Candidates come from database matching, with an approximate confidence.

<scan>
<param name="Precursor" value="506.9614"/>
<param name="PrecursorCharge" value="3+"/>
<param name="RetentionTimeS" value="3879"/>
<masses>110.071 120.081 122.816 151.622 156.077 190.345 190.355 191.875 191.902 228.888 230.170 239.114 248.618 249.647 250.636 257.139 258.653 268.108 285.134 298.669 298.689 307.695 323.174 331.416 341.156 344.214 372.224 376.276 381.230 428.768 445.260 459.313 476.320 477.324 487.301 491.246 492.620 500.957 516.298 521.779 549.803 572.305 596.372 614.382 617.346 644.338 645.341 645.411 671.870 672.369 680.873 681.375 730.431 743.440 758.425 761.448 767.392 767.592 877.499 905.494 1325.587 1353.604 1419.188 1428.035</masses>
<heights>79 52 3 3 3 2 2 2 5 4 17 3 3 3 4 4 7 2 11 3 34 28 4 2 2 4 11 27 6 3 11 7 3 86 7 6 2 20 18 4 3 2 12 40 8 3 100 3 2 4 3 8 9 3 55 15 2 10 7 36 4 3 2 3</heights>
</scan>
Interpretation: [TMT6plex]-NTAEIFHTK[TMT6plex] (confidence 99%)
Monoisotopic mass: 1517.8608 Da | Bond coverage: 8 of 8
Annotation: 645.341 b4, 477.324 y2, 110.071 H immonium, 758.425 b5, 120.081 F immonium, 614.382 y3, 905.494 b6, 298.689 y3-H2O++, 307.695 y3++, 376.276 y1, 500.957 prec-H2O+++, 516.298 b3, 230.170 tag ion, 761.448 y4, 596.372 y3-H2O, 445.260 b2, 372.224 y4-H2O++, 285.134 int(FH), 730.431 a5, 617.346 a4, 459.313 y2-H2O, 877.499 a6, 381.230 y4++, 344.214 b1, 521.779 b7++, 257.139 int(FH-CO), 239.114 int(HT), 743.440 y4-H2O, 428.768 y5-H2O++, 572.305 b8++

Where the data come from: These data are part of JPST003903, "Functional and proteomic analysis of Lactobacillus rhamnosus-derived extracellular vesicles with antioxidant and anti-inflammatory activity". This one is from Lacticaseibacillus rhamnosus. The sample: strain: BS-Pro-8 (KCTC 15876BP); material: bacterial vesicles (extracellular vesicles and cell-derived vesicles, pooled); method: TMT 6-plex, nano-LC C18, Orbitrap Exploris 480; tmt channels: extracellular vesicles and cell-derived vesicles. The digesting enzyme was trypsin. Method used for fragmentation: HCD.